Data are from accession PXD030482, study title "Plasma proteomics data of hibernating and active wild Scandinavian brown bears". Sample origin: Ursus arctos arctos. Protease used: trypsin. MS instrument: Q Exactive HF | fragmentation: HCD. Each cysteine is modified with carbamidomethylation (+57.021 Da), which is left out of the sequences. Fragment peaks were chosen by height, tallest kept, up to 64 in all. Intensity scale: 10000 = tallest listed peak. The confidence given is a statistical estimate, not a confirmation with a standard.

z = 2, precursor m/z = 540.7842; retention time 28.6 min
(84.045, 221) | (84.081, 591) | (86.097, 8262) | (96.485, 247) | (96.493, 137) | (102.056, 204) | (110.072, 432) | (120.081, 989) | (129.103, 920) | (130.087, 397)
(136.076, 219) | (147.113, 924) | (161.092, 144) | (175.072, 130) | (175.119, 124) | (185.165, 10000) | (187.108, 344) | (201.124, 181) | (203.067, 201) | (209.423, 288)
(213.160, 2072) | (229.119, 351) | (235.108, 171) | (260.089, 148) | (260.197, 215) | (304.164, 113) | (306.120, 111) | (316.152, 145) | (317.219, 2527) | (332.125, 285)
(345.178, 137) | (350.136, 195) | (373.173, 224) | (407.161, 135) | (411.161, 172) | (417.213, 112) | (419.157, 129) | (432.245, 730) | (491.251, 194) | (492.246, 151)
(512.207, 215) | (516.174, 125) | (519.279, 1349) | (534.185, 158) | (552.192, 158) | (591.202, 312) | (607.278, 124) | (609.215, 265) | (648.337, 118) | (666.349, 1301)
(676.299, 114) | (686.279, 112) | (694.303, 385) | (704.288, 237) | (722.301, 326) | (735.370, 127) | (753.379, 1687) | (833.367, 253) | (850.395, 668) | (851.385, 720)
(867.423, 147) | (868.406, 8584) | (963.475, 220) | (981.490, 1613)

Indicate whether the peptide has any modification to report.
Yes, namely deamidation on N3.

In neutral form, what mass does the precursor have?
1079.554 Da, i.e. (m/z − 1.00728) × 2.

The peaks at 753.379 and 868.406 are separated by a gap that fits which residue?
The spacing of 115.027 matches asparagine (N) with deamidation, whose residue mass is 115.027.

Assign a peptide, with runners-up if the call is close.
VLN[+0.9840]SFSDGLK
Confidence: confident, 99%

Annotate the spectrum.
84.08 = immonium K-NH3 | 86.10 = immonium L/I | 120.08 = immonium F | 129.10 = y1-H2O | 130.09 = y1-NH3 | 147.11 = y1 | 175.07 = internal N[+0.9840]S-CO | 185.17 = a2 | 201.12 = internal LN[+0.9840]-CO | 203.07 = internal N[+0.9840]S | 213.16 = b2 | 229.12 = internal LN[+0.9840] | 235.11 = internal SF | 260.09 = internal SDG | 260.20 = y2 | 316.15 = internal LN[+0.9840]S | 317.22 = y3 | 332.13 = internal N[+0.9840]SF-H2O | 350.14 = internal N[+0.9840]SF | 373.17 = internal SDGL | 432.25 = y4 | 491.25 = y9^2 | 519.28 = y5 | 648.34 = y6-H2O | 666.35 = y6 | 735.37 = y7-H2O | 753.38 = y7 | 850.40 = y8-H2O | 851.39 = y8-NH3 | 868.41 = y8 | 963.48 = y9-H2O | 981.49 = y9

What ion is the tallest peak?
What appears at m/z 185.165 is a2, namely the first 2 residues (VL), charge 1+, minus CO.

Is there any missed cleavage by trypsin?
Zero missed sites.

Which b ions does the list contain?
b2.

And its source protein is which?
Hemoglobin subunit beta (HBB, P68011, Ursus maritimus), residues 67 to 76 (other genes whose proteins hold it: 3).